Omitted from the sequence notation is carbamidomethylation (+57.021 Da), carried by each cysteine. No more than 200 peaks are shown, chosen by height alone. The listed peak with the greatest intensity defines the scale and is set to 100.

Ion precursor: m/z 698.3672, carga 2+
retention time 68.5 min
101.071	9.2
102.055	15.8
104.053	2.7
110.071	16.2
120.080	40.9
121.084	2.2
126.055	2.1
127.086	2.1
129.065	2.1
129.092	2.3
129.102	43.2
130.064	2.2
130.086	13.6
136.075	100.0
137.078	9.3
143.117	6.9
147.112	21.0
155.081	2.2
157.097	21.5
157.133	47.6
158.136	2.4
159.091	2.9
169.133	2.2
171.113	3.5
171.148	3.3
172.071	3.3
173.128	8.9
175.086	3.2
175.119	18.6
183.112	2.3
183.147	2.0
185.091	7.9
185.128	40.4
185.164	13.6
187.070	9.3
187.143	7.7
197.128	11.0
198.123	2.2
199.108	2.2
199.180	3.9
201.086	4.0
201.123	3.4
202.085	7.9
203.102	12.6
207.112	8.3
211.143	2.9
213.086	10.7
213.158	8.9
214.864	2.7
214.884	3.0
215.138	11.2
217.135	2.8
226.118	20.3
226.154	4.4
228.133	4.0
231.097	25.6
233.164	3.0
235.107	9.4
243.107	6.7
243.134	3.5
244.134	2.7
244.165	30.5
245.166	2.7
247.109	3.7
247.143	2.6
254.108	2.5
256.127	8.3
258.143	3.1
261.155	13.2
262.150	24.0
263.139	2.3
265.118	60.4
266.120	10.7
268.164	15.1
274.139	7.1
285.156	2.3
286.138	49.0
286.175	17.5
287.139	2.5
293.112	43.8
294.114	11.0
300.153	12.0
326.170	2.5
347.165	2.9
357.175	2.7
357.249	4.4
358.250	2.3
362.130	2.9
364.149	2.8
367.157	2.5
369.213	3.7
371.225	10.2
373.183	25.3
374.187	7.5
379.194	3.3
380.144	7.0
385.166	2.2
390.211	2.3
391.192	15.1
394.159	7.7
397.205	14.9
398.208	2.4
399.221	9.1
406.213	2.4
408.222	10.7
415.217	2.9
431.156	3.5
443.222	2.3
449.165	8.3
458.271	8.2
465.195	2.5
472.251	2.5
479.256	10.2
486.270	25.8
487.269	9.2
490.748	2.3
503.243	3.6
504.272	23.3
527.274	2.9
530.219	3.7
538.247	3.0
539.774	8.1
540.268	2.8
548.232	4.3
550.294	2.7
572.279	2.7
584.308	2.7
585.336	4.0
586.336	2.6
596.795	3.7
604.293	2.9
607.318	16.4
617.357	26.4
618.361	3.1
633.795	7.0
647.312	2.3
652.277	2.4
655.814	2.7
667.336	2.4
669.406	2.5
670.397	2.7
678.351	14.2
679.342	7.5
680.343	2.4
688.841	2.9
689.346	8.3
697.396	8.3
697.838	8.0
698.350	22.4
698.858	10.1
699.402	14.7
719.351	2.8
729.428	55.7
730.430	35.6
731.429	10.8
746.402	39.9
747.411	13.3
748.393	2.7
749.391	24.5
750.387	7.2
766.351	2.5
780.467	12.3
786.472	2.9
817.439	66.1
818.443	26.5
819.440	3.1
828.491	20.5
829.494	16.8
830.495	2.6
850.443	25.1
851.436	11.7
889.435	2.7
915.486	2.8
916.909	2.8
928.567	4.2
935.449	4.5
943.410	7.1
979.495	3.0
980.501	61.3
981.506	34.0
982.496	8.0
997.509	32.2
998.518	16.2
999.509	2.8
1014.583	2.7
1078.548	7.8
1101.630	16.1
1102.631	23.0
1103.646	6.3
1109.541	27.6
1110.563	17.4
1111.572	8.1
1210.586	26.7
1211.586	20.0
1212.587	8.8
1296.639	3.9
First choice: VGEIFTAAGAAFNK
Certainty: 0.99
Competing matches: none found
Modified residues: none
Molecular formula: C64H98N16O19
Calculated monoisotopic mass: 1394.7194 Da
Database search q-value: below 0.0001
Precursor neutral mass: 1394.720 Da
Stretches of unproven order: none
Peak assignments: 102.055 (immonium E) | 120.080 (immonium F) | 121.084 (immonium F isotope) | 129.102 (a2) | 130.086 (y1-NH3) | 147.112 (y1) | 157.097 (b2) | 258.143 (a3) | 261.155 (y2) | 286.138 (b3) | 287.139 (b3 isotope) | 300.153 (GEI internal) | 371.225 (a4) | 390.211 (y3-H2O) | 391.192 (y3-NH3) | 399.221 (b4) | 408.222 (y3) | 479.256 (y4) | 490.748 (y10-NH3 2+) | 550.294 (y5) | 607.318 (y6) | 678.351 (y7) | 689.346 (parent-H2O 2+) | 749.391 (y8) | 850.443 (y9) | 979.495 (y10-H2O) | 997.509 (y10) | 998.518 (y10 isotope) | 1296.639 (y13)
Probable co-eluting peptide: ALTEYAEIIESR (2+, m/z 697.86): 175.119 (y1) | 185.128 (b2) | 262.150 (y2) | 286.175 (b3) | 415.217 (b4) | 504.272 (y4) | 617.357 (y5) | 746.402 (y6) | 817.439 (y7) | 980.501 (y8) | 1109.541 (y9) | 1210.586 (y10)

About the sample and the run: organism=Nasonia vitripennis. Cleaved with trypsin. These spectra were measured on Q Exactive HF.